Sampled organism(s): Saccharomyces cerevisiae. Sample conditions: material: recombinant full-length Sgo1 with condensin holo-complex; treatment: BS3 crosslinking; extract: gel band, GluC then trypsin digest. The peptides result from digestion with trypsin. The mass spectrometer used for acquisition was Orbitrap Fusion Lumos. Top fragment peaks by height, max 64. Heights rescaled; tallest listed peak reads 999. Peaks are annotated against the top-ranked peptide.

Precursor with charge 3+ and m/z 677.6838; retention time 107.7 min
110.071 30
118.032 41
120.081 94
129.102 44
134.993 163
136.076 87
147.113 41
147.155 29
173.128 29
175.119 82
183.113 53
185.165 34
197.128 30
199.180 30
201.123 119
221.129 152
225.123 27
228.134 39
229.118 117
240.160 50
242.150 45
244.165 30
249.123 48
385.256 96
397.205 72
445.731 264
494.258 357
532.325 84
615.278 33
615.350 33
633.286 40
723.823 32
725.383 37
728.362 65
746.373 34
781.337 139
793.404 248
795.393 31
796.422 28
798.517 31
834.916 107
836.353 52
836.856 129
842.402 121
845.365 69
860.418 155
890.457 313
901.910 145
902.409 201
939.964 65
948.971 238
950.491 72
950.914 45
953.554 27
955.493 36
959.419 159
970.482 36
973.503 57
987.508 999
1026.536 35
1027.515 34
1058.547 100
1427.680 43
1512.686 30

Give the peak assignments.
ion	m/z
y(1) +R	175.119
y(6)	793.404
y(6)^2	397.205
y(7) +P	890.457
y(7)^2	445.731
y(8) +P	987.508
y(8)^2	494.258
y(9) +A	1058.547
b(2) +TF	249.123
b(6)	633.286
b(7) +L	746.373
b(8) +N	860.418
b(9) +L	973.503
y(8)-17	970.482
b(6)-18	615.278
b(7)-18	728.362
b(8)-18	842.402
b(9)-18	955.493
b(10)-17	1027.515
a(2)	221.129
internal LN	228.134
imm F	120.081
imm Y	136.076

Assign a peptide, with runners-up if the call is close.
1. TFTGPELNLAPPPINMYR | 0.99

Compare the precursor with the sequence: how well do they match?
A theoretical m/z of 677.6838 puts the error at 0.0 ppm.